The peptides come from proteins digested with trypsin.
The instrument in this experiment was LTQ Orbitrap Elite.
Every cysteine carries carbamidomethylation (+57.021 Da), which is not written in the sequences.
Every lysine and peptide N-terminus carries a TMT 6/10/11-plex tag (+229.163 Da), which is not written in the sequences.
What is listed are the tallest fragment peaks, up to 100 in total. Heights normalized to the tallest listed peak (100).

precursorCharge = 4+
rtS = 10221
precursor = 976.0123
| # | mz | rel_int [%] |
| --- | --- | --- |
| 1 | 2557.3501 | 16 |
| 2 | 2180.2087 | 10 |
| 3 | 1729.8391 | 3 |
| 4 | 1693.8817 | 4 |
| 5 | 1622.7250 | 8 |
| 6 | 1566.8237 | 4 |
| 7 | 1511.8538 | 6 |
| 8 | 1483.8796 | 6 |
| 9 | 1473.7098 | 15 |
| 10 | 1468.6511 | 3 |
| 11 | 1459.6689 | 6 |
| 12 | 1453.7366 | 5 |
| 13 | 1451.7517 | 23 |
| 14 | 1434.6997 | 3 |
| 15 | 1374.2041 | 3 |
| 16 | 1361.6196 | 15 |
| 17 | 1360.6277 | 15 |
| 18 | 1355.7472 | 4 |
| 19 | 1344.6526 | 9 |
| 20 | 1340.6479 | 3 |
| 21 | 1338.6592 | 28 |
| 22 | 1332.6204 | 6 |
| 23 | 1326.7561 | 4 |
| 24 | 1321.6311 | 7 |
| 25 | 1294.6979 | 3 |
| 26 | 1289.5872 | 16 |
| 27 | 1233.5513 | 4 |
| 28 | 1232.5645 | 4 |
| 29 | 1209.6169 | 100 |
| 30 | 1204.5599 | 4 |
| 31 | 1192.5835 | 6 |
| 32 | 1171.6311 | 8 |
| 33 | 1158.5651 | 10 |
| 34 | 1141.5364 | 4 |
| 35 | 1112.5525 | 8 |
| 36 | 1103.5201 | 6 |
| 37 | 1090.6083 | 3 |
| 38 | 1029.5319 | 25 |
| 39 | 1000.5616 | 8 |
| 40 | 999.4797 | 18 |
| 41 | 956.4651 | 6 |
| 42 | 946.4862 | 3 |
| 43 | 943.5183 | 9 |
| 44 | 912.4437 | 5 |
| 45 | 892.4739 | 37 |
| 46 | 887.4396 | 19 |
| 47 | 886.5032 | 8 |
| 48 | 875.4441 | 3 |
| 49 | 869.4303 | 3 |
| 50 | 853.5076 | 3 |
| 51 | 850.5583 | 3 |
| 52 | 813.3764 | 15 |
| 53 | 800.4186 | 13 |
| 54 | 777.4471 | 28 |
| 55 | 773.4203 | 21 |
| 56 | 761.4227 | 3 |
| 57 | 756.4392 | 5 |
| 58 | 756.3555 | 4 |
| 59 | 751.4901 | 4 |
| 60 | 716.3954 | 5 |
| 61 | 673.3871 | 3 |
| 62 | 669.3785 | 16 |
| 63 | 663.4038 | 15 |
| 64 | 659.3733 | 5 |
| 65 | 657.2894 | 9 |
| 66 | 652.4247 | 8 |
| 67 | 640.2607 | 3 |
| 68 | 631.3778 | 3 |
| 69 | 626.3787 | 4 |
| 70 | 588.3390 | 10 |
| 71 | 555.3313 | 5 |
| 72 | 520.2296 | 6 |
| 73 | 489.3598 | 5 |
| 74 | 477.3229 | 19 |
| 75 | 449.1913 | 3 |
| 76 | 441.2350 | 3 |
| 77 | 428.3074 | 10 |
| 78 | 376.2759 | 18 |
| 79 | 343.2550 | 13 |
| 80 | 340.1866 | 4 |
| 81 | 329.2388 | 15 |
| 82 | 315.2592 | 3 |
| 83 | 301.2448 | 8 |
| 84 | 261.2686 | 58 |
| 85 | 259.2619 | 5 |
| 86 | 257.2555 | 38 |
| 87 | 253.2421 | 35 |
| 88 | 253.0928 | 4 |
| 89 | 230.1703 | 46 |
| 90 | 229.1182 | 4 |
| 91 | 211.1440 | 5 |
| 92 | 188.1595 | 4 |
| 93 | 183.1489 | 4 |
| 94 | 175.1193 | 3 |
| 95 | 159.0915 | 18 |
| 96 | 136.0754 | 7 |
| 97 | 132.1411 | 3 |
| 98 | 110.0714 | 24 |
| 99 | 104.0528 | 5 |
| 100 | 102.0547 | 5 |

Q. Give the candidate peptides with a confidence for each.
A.
1. VVCAGGLGGPGKPLETVEVYDWEHDNWTK: almost certain

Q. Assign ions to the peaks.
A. y(1) = 376.2759, y(2) = 477.3229, y(3) = 663.4038, y(4) = 777.4471, y(5) = 892.4739, y(6) = 1029.5319, y(7) = 1158.5651, y(8) = 1344.6526, y(9) = 1459.6689, y(10) = 1622.7250, y(18)^2+ = 1374.2041, b(1) = 329.2388, b(2) = 428.3074, b(3) = 588.3390, b(4) = 659.3733, b(5) = 716.3954, b(6) = 773.4203, b(7) = 886.5032, b(8) = 943.5183, b(12) = 1511.8538, b(12)^2+ = 756.4392, b(18) = 2180.2087, b(18)^2+ = 1090.6083, b(21) = 2557.3501, y(5)-17 = 875.4441, y(7)-17 = 1141.5364, a(1) = 301.2448, a(4) = 631.3778, a(12) = 1483.8796, internal-PLE = 340.1866, internal-PLET = 441.2350, imm(E) = 102.0547, imm(H) = 110.0714, imm(Y) = 136.0754, imm(W) = 159.0915, cleaved tag = 230.1703

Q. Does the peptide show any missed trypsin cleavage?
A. It has none.

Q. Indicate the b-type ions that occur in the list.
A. b1, b2, b3, b4, b5, b6, b7, b8, b12, b18 and b21.

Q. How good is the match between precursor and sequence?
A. Taking 976.0104 as the calculated m/z, the error equals +1.9 ppm.